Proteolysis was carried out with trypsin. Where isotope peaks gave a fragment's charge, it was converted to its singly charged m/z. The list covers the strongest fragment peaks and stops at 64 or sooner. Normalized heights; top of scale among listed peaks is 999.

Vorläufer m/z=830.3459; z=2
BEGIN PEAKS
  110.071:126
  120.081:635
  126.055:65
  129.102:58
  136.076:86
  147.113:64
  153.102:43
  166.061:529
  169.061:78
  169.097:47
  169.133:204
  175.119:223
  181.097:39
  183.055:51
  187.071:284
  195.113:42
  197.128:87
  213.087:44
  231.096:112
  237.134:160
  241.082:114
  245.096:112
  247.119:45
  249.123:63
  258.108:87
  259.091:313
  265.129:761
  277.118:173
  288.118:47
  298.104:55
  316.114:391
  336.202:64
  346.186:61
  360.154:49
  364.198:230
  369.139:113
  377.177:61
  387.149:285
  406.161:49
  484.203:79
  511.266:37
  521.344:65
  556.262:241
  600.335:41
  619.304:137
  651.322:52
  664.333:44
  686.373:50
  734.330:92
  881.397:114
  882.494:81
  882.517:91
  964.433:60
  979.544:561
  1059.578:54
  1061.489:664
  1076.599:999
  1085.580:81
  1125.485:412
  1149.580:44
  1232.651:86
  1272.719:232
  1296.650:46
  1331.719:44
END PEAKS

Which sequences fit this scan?
* EEFEPM[Oxidation]FDELSDR	firm

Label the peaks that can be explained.
120.081 -> immonium F, 175.119 -> y1, 231.096 -> a2, 241.082 -> b2-H2O, 259.091 -> b2, 360.154 -> y3-NH3, 377.177 -> y3, 406.161 -> b3, 619.304 -> y5, 734.330 -> y6, 881.397 -> y7, 964.433 -> y8-CH4SO, 1061.489 -> y9-CH4SO, 1125.485 -> y9